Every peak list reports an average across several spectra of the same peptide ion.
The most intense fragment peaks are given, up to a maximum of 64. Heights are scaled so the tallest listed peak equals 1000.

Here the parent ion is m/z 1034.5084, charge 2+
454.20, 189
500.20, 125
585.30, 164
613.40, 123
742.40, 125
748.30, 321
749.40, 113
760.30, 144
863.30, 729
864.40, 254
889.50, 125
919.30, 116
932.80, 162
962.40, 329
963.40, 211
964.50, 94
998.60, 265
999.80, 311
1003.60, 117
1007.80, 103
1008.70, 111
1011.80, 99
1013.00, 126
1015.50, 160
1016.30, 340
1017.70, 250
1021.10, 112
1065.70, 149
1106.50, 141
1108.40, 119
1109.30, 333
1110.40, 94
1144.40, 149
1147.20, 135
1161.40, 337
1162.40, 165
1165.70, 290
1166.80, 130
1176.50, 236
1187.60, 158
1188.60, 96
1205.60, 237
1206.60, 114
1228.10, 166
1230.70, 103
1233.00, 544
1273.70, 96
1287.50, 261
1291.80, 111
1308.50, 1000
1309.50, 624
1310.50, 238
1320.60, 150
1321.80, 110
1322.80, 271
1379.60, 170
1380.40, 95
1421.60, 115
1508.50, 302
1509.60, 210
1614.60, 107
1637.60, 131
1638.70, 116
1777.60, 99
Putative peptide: FIGLESIFQAVDYMYSGK
Estimated probability: 99%
Calculated mass: 2067.0023 Da; Share of listed intensity explained: 51%; Bond coverage: 10 of 17; Residues the ladder does not order: F1-L4, Q9-A10, Y15-K18
Ion assignments: 454.20 is y4; 585.30 is y5; 748.30 is y6; 863.30 is y7; 962.40 is y8; 1161.40 is y10; 1308.50 is y11; 1421.60 is y12; 1508.50 is y13; 1637.60 is y14; 760.30 is b7; 1106.50 is b10; 1205.60 is b11; 1320.60 is b12; 1614.60 is b14; 1144.40 is y10-NH3; 742.40 is b7-H2O; 889.50 is b8-H2O; 1187.60 is b11-H2O; 749.40 is y6 isotope; 864.40 is y7 isotope; 963.40 is y8 isotope; 1162.40 is y10 isotope; 1206.60 is b11 isotope; 1309.50 is y11 isotope; 1509.60 is y13 isotope; 1638.70 is y14 isotope

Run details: This one is from Rattus norvegicus. Tandem mass spectra were obtained by CID. Fragment masses are of low resolution, good to about 0.5 m/z.